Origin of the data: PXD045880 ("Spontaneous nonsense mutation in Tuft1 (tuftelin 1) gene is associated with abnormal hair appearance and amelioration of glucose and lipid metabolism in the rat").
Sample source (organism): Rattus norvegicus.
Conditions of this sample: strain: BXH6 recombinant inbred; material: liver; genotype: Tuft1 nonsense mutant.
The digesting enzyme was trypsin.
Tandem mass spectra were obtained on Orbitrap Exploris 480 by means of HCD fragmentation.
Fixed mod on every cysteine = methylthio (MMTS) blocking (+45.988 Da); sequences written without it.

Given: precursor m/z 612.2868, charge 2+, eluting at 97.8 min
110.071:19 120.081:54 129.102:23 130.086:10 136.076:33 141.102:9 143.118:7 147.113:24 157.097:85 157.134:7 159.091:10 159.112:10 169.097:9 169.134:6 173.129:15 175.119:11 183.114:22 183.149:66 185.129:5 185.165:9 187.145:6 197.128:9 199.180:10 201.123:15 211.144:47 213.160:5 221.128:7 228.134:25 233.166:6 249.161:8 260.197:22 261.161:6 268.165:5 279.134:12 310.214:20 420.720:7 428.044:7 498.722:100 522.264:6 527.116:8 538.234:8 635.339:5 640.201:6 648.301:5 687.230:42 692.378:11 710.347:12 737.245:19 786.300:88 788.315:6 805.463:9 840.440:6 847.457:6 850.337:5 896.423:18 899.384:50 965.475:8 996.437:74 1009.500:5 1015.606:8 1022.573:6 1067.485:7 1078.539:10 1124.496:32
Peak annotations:
129.102,a2
130.086,y1-NH3
141.102,int AP-CO
147.113,y1
157.097,b2
169.097,int AP
183.149,int PL-CO
185.165,int LV-CO
211.144,int PL
213.160,int LV
228.134,b3
260.197,y2
310.214,int PLV
428.044,int CCE
498.722,y8++
538.234,y4
687.230,y5
737.245,int PLVCCE
786.300,y6
899.384,y7
996.437,y8
1124.496,y10
Candidate peptides:
- VGAPLVCCEIK (confidence 99%)
Chemical formula: C51H90N12O14S4
Calculated monoisotopic mass: 1222.5582 Da
Error: +0.7 ppm
Cleavages seen: 9 of 10
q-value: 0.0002
From protein: Fatty acid CoA ligase Acsl3 (Acsl3, Q63151)
Protein positions: 497-507
Organism: Rattus norvegicus
Order not shown by the fragments: C8-E9